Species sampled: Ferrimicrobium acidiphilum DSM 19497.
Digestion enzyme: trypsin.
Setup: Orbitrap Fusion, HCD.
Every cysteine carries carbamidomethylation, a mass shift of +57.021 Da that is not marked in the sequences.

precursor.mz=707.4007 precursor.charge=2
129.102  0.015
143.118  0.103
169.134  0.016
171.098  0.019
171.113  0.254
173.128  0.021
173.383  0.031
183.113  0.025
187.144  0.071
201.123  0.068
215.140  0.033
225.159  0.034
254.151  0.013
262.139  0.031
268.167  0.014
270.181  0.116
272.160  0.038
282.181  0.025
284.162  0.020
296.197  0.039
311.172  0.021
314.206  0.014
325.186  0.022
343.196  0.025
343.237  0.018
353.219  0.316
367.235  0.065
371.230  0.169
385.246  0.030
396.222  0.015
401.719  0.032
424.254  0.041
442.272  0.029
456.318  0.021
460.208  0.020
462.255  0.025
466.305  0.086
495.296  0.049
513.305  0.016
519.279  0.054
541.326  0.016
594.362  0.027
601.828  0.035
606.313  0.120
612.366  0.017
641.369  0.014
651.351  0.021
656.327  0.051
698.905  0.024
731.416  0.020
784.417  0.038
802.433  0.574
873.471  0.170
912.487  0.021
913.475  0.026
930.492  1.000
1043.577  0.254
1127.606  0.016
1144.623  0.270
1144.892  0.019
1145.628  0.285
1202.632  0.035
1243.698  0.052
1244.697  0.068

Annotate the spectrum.
262.139: y2 +DK
462.255: y4 +SI
519.279: y5 +G
606.313: y6 +S
802.433: y8 +PV
401.719: y8^2
873.471: y9 +A
930.492: y10 +G
1043.577: y11 +I
1144.623: y12 +T
1243.698: y13 +V
171.113: b2 +AV
270.181: b3 +V
371.230: b4 +T
612.366: b7 +IGA
129.102: y1-H2O
784.417: y8-H2O
912.487: y10-H2O
913.475: y10-NH3
1127.606: y12-NH3
353.219: b4-H2O
466.305: b5-H2O
594.362: b7-H2O
143.118: a2
343.237: a4
173.128: VT-CO internal
183.113: VT-H2O internal
187.144: TI-CO internal
201.123: VT internal
215.140: TI internal
254.151: TIG-H2O internal
268.167: APV internal
272.160: TIG internal
284.162: PVS internal
296.197: VTI-H2O internal
314.206: VTI internal
325.186: GAPV internal
343.196: TIGA internal
1145.628: y12+i
1244.697: y13+i

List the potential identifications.
AVVTIGAPVSGSIDK
How sure: 99%

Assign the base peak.
The annotation at m/z 930.492 is y10, which stands for the last 10 residues (GAPVSGSIDK), charge 1+.

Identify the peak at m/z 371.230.
It is b4 at m/z 371.230: the first 4 residues (AVVT), charge 1+.

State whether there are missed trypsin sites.
Missed cleavages: none.